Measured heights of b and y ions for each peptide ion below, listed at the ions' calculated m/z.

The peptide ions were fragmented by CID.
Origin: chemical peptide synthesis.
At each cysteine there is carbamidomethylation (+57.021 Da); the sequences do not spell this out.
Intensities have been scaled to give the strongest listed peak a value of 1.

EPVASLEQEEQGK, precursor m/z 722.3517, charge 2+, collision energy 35
(204.134,0.021) (y2) | (227.103,0.002) (b2) | (326.171,0.008) (b3) | (332.193,0.112) (y3) | (359.672,0.001) (y6 2+) | (397.208,0.027) (b4) | (424.193,0.003) (y7 2+) | (461.235,0.224) (y4) |
(480.735,0.031) (y8 2+) | (484.240,0.013) (b5) | (524.251,0.036) (y9 2+) | (559.770,0.343) (y10 2+) | (590.278,0.330) (y5) | (597.324,0.036) (b6) | (609.304,0.140) (y11 2+) | (718.337,0.001) (y6) |
(726.367,0.009) (b7) | (847.379,1.000) (y7) | (854.425,0.029) (b8) | (960.463,0.669) (y8) | (983.468,0.038) (b9) | (1047.495,0.828) (y9) | (1112.511,0.042) (b10) | (1118.532,0.364) (y10) |
(1217.601,0.034) (y11) | (1240.569,0.052) (b11) | (1297.591,0.014) (b12) | (1314.654,0.001) (y12)

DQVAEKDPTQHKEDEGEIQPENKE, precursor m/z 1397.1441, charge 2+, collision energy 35
(390.198,0.014) (y3) | (414.198,0.014) (b4) | (519.241,0.009) (y4) | (543.241,0.084) (b5) | (616.294,0.585) (y5) | (671.336,0.085) (b6) | (689.341,0.018) (b12 2+) | (744.352,0.037) (y6) |
(786.363,1.000) (b7) | (841.387,0.008) (y14 2+) | (857.436,0.115) (y7) | (875.898,0.004) (b15 2+) | (883.416,0.011) (b8) | (904.408,0.002) (b16 2+) | (905.416,0.005) (y15 2+) | (968.930,0.017) (b17 2+) |
(984.463,0.020) (b9) | (986.479,0.048) (y8) | (1004.466,0.200) (y17 2+) | (1025.472,0.056) (b18 2+) | (1043.500,0.311) (y9) | (1061.980,0.034) (y18 2+) | (1089.501,0.146) (b19 2+) | (1112.522,0.097) (b10) |
(1126.027,0.269) (y19 2+) | (1172.543,0.677) (y10) | (1190.549,0.060) (y20 2+) | (1202.549,0.317) (b21 2+) | (1226.067,0.144) (y21 2+) | (1249.581,0.193) (b11) | (1259.570,0.166) (b22 2+) | (1275.601,0.135) (y22 2+) |
(1287.570,0.214) (y11) | (1323.618,0.343) (b23 2+) | (1339.631,0.546) (y23 2+) | (1377.676,0.098) (b12) | (1416.613,0.105) (y12) | (1506.718,0.126) (b13) | (1544.708,0.169) (y13) | (1621.745,0.542) (b14) |
(1681.766,0.184) (y14) | (1750.788,0.189) (b15) | (1807.809,0.029) (b16) | (1809.825,0.024) (y15) | (1910.873,0.016) (y16) | (1936.852,0.116) (b17)

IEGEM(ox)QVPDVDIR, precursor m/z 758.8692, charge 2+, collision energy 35
(243.134,0.009) (b2) | (288.203,0.082) (y2) | (300.155,0.003) (b3) | (403.230,0.055) (y3) | (429.198,0.018) (b4) | (471.256,0.006) (y8 2+) | (502.298,0.046) (y4) | (576.233,0.014) (b5) |
(609.295,0.004) (y10 2+) | (617.325,0.030) (y5) | (637.806,0.050) (y11 2+) | (702.327,0.022) (y12 2+) | (704.292,0.041) (b6) | (714.378,1.000) (y6) | (803.360,0.418) (b7) | (813.446,0.153) (y7) |
(900.413,0.097) (b8) | (941.505,0.050) (y8) | (1015.440,0.032) (b9) | (1088.541,0.054) (y9) | (1114.509,0.061) (b10) | (1217.583,0.008) (y10) | (1229.535,0.081) (b11) | (1274.604,0.031) (y11) |
(1342.620,0.032) (b12)

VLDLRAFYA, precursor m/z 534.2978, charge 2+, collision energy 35
(213.160,0.143) (b2) | (253.118,0.405) (y2) | (328.187,0.068) (b3) | (400.187,0.050) (y3) | (408.242,0.023) (b7 2+) | (428.222,0.003) (y7 2+) | (441.271,0.034) (b4) | (471.224,0.062) (y4) |
(484.764,0.025) (y8 2+) | (489.774,1.000) (b8 2+) | (597.372,0.084) (b5) | (627.325,0.063) (y5) | (668.409,0.082) (b6) | (740.409,0.076) (y6) | (815.477,0.632) (b7) | (855.436,0.650) (y7) |
(968.520,0.036) (y8) | (978.541,0.073) (b8)

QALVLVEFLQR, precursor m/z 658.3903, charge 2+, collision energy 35
(200.103,0.029) (b2) | (303.178,0.199) (y2) | (313.187,0.210) (b3) | (346.690,0.001) (y5 2+) | (396.224,0.044) (y6 2+) | (412.255,0.221) (b4) | (416.262,0.160) (y3) | (452.766,0.009) (y7 2+) |
(502.300,0.029) (y8 2+) | (525.340,0.178) (b5) | (558.842,0.049) (y9 2+) | (563.330,0.386) (y4) | (594.361,0.058) (y10 2+) | (624.408,0.186) (b6) | (692.373,0.741) (y5) | (753.451,0.209) (b7) |
(791.441,0.679) (y6) | (900.519,0.087) (b8) | (904.525,1.000) (y7) | (1003.594,0.377) (y8) | (1013.603,0.181) (b9) | (1116.678,0.161) (y9) | (1141.662,0.109) (b10) | (1187.715,0.168) (y10)

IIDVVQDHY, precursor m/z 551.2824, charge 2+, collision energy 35
(182.081,0.012) (y1) | (227.175,0.217) (b2) | (319.140,0.032) (y2) | (331.151,0.004) (y5 2+) | (342.202,0.172) (b3) | (380.685,0.001) (y6 2+) | (434.167,0.092) (y3) | (438.198,0.010) (y7 2+) |
(441.271,0.173) (b4) | (460.745,0.115) (b8 2+) | (494.740,0.020) (y8 2+) | (540.339,0.118) (b5) | (562.226,0.148) (y4) | (661.294,0.363) (y5) | (668.398,0.049) (b6) | (760.362,0.127) (y6) |
(783.425,0.010) (b7) | (875.389,1.000) (y7) | (920.484,0.026) (b8) | (988.473,0.032) (y8)

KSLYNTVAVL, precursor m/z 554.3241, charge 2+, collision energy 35
(216.134,0.006) (b2) | (231.170,0.134) (y2) | (302.207,0.051) (y3) | (329.218,0.028) (b3) | (354.190,0.008) (b6 2+) | (401.276,0.029) (y4) | (403.724,0.003) (b7 2+) | (439.243,0.157) (b8 2+) |
(488.777,1.000) (b9 2+) | (492.282,0.066) (b4) | (502.324,0.028) (y5) | (606.325,0.027) (b5) | (616.366,0.014) (y6) | (707.372,0.015) (b6) | (779.430,0.067) (y7) | (806.441,0.109) (b7) |
(877.478,0.435) (b8) | (892.514,0.014) (y8) | (976.546,0.200) (b9) | (979.546,0.002) (y9)

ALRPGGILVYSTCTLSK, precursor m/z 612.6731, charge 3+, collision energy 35
(185.128,0.011) (b2) | (234.145,0.125) (y2) | (248.156,0.004) (b5 2+) | (333.208,0.003) (b7 2+) | (341.230,0.023) (b3) | (347.229,0.051) (y3) | (355.181,0.038) (y6 2+) | (389.750,0.307) (b8 2+) |
(398.697,0.012) (y7 2+) | (438.282,0.028) (b4) | (439.285,0.904) (b9 2+) | (448.277,0.099) (y4) | (480.229,0.317) (y8 2+) | (495.304,0.008) (b5) | (520.816,0.991) (b10 2+) | (529.763,0.218) (y9 2+) |
(552.325,0.014) (b6) | (564.332,0.477) (b11 2+) | (586.305,0.071) (y10 2+) | (608.307,0.037) (y5) | (642.847,0.026) (y11 2+) | (665.409,0.085) (b7) | (671.358,0.008) (y12 2+) | (694.871,0.168) (b13 2+) |
(709.355,0.209) (y6) | (745.395,0.104) (b14 2+) | (748.395,0.055) (y14 2+) | (778.493,0.301) (b8) | (796.387,0.415) (y7) | (801.937,1.000) (b15 2+) | (826.445,0.030) (y15 2+) | (845.453,0.463) (b16 2+) |
(877.562,0.227) (b9) | (959.450,0.434) (y8) | (1040.625,0.038) (b10) | (1058.519,0.068) (y9) | (1127.657,0.004) (b11) | (1171.603,0.003) (y10)

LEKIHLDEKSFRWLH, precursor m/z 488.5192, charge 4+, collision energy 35
(156.077,0.085) (y1) | (186.118,0.001) (b3 2+) | (204.452,0.002) (y4 3+) | (228.124,0.002) (y3 2+) | (243.134,0.083) (b2) | (245.490,0.006) (b6 3+) | (253.475,0.004) (y5 3+) | (269.161,0.007) (y2) |
(306.174,0.003) (y4 2+) | (311.190,0.041) (b5 2+) | (325.184,0.006) (y7 3+) | (326.847,0.003) (b8 3+) | (367.732,0.034) (b6 2+) | (368.198,0.052) (y8 3+) | (369.545,0.004) (b9 3+) | (371.229,0.020) (b3) |
(379.708,0.028) (y5 2+) | (398.556,0.004) (b10 3+) | (406.540,0.014) (y9 3+) | (423.224,0.051) (y6 2+) | (425.245,0.075) (b7 2+) | (484.313,0.001) (b4) | (499.612,0.134) (b12 3+) | (527.616,0.091) (y12 3+) |
(551.793,0.138) (y8 2+) | (561.639,0.020) (b13 3+) | (570.314,0.016) (y13 3+) | (597.330,0.017) (b10 2+) | (599.333,0.223) (b14 3+) | (609.307,0.210) (y9 2+) | (611.341,0.028) (y4) | (613.328,1.000) (y14 3+) |
(621.372,0.080) (b5) | (665.849,0.201) (y10 2+) | (670.864,0.013) (b11 2+) | (734.378,0.171) (y11 2+) | (734.456,0.171) (b6) | (748.915,0.006) (b12 2+) | (758.410,0.017) (y5) | (790.920,0.113) (y12 2+) |
(841.954,0.071) (b13 2+) | (845.442,0.040) (y6) | (849.483,0.041) (b7) | (898.496,0.001) (b14 2+) | (919.489,0.002) (y14 2+) | (973.537,0.003) (y7) | (978.525,0.004) (b8) | (1102.579,0.003) (y8) |
(1106.620,0.001) (b9) | (1193.652,0.001) (b10) | (1217.606,0.002) (y9) | (1330.690,0.001) (y10) | (1340.721,0.001) (b11)

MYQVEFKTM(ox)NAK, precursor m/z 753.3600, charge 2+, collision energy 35
(218.150,0.016) (y2) | (295.111,0.130) (b2) | (332.193,0.073) (y3) | (354.689,0.004) (y6 2+) | (423.170,0.583) (b3) | (428.223,0.029) (y7 2+) | (479.228,0.113) (y4) | (492.745,0.024) (y8 2+) |
(514.250,0.007) (b8 2+) | (522.238,0.185) (b4) | (542.279,0.074) (y9 2+) | (580.276,0.551) (y5) | (644.789,0.148) (b10 2+) | (651.281,0.202) (b5) | (680.307,0.052) (b11 2+) | (687.840,0.196) (y11 2+) |
(708.371,0.448) (y6) | (798.349,0.205) (b6) | (855.439,0.856) (y7) | (926.444,0.057) (b7) | (984.482,1.000) (y8) | (1027.492,0.104) (b8) | (1083.550,0.689) (y9) | (1174.527,0.046) (b9) |
(1211.609,0.136) (y10) | (1288.570,0.052) (b10) | (1359.607,0.088) (b11) | (1374.672,0.018) (y11)

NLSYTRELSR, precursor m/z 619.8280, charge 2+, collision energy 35
(175.119,0.073) (y1) | (228.134,0.287) (b2) | (262.151,0.202) (y2) | (315.166,0.095) (b3) | (330.693,0.034) (y5 2+) | (368.193,0.003) (b6 2+) | (375.235,0.711) (y3) | (381.217,0.065) (y6 2+) |
(432.714,0.019) (b7 2+) | (462.749,0.108) (y7 2+) | (478.230,0.015) (b4) | (489.256,0.194) (b8 2+) | (504.278,0.411) (y4) | (506.265,0.373) (y8 2+) | (532.772,0.027) (b9 2+) | (562.807,0.361) (y9 2+) |
(579.277,0.137) (b5) | (660.379,0.053) (y5) | (735.378,0.232) (b6) | (761.426,0.074) (y6) | (864.421,1.000) (b7) | (924.490,0.059) (y7) | (977.505,0.360) (b8) | (1011.522,0.128) (y8) |
(1064.537,0.654) (b9)

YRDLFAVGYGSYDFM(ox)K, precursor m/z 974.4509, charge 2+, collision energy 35
(294.148,0.028) (y2) | (320.172,0.034) (b2) | (435.199,0.163) (b3) | (441.217,0.249) (y3) | (461.743,0.002) (b8 2+) | (542.226,0.010) (y9 2+) | (543.274,0.008) (b9 2+) | (548.283,0.047) (b4) |
(556.244,0.073) (y4) | (615.301,0.019) (b11 2+) | (627.279,0.045) (y11 2+) | (695.351,0.268) (b5) | (700.813,0.011) (y12 2+) | (719.307,0.057) (y5) | (757.355,0.020) (y13 2+) | (766.388,0.410) (b6) |
(806.339,0.089) (y6) | (827.880,0.053) (b14 2+) | (863.360,0.265) (y7) | (865.457,1.000) (b7) | (892.919,0.109) (y15 2+) | (901.398,0.094) (b15 2+) | (922.478,0.190) (b8) | (1026.424,0.082) (y8) |
(1083.445,0.650) (y9) | (1085.542,0.452) (b9) | (1142.563,0.144) (b10) | (1182.514,0.171) (y10) | (1229.595,0.083) (b11) | (1253.551,0.150) (y11) | (1392.658,0.216) (b12) | (1400.619,0.059) (y12) |
(1507.685,0.793) (b13) | (1513.703,0.107) (y13) | (1628.730,0.061) (y14) | (1654.754,0.207) (b14) | (1784.831,0.004) (y15) | (1801.789,0.068) (b15)